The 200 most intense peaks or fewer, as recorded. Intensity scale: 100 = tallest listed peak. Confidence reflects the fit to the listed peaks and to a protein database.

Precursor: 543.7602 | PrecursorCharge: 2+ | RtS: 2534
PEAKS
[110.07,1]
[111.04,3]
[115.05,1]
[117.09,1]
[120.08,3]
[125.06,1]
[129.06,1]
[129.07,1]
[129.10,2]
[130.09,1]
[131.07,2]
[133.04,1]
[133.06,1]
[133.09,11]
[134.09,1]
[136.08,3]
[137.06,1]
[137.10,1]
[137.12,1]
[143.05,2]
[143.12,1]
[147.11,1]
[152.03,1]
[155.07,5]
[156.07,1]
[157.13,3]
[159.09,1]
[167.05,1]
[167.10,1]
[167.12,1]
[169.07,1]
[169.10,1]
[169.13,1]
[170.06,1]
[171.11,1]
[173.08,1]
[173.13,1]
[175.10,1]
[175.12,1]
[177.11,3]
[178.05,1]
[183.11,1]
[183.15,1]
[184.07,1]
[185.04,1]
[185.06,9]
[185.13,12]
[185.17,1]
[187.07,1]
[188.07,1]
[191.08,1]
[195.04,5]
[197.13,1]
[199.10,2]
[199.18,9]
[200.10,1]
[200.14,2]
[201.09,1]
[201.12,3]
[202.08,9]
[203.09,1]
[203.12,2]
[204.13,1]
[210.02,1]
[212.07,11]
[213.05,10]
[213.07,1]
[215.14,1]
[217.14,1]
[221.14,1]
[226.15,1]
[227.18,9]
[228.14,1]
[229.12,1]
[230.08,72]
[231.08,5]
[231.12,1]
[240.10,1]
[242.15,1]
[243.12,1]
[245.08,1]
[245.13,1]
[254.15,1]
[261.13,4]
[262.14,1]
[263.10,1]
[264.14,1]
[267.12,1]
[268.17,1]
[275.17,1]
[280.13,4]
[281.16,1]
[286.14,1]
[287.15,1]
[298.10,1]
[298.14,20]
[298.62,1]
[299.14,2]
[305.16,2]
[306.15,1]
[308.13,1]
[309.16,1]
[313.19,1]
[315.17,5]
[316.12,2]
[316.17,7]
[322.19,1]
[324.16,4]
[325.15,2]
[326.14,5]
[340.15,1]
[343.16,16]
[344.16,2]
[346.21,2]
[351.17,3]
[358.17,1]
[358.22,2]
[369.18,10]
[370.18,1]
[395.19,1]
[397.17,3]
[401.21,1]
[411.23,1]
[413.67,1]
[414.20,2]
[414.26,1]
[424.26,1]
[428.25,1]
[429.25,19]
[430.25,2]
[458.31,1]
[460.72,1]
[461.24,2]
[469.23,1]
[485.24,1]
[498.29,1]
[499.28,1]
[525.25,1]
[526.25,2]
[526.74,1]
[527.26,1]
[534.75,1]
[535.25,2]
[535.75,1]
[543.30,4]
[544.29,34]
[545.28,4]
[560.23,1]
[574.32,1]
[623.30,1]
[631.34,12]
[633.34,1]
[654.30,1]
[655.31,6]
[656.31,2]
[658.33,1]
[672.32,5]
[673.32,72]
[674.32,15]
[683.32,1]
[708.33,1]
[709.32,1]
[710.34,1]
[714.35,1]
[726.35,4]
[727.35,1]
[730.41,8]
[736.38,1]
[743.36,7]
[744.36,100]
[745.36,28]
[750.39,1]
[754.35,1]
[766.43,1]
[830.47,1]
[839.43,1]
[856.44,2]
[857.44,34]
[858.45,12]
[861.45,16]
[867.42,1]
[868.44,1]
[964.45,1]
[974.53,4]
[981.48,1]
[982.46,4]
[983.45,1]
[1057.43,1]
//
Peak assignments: 185.13 -> y1+ +R(+10.01); 316.17 -> y2+ +M; 429.25 -> y3+ +I; 673.32 -> y5+ +ED; 744.36 -> y6+ +A; 857.44 -> y7+ +L; 230.08 -> b2+ +DN; 343.16 -> b3+ +L; 414.20 -> b4+ +A; 167.12 -> y1-H2O+; 655.31 -> y5-H2O+; 726.35 -> y6-H2O+; 839.43 -> y7-H2O+; 212.07 -> b2-H2O+; 213.05 -> b2-NH3+; 325.15 -> b3-H2O+; 326.14 -> b3-NH3+; 397.17 -> b4-NH3+; 202.08 -> a2+; 315.17 -> a3+; 535.25 -> p-NH3++; 200.14 -> int NL-CO; 201.09 -> int AE; 201.12 -> int DI-CO; 217.14 -> int IM-CO; 228.14 -> int NL; 229.12 -> int DI; 245.08 -> int ED; 245.13 -> int IM; 298.10 -> int AED-H2O; 316.12 -> int AED; 203.09 -> a2+ 13C; 213.07 -> b2-H2O+ 13C; 231.08 -> b2+ 13C; 344.16 -> b3+ 13C; 430.25 -> y3+ 13C; 535.75 -> p-NH3++ 13C; 656.31 -> y5-H2O+ 13C; 674.32 -> y5+ 13C; 727.35 -> y6-H2O+ 13C; 745.36 -> y6+ 13C; 858.45 -> y7+ 13C
Candidates: {"DNLAEDIMR(+10.01)": 0.99}
Mods: a heavy SILAC label on R9
Chemical formula: C37[13C]6H73N9[15N]4O17S
Matched intensity: 61%
Backbone bonds with an ion: 6 of 8
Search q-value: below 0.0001
Precursor neutral mass: 1085.506 Da
Residues the ladder does not order: D1-N2, E5-D6

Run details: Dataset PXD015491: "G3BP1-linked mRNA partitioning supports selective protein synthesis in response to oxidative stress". The sample was taken from Homo sapiens. Sample details: strain: PC-3; material: cells; extract: streptavidin pull-down of APEX-biotinylated proteins; silac mix: light empty-vector APEX control and heavy APEX-G3BP1. Protein cleavage by trypsin. Precursors were fragmented using HCD; instrument: Orbitrap Fusion Lumos.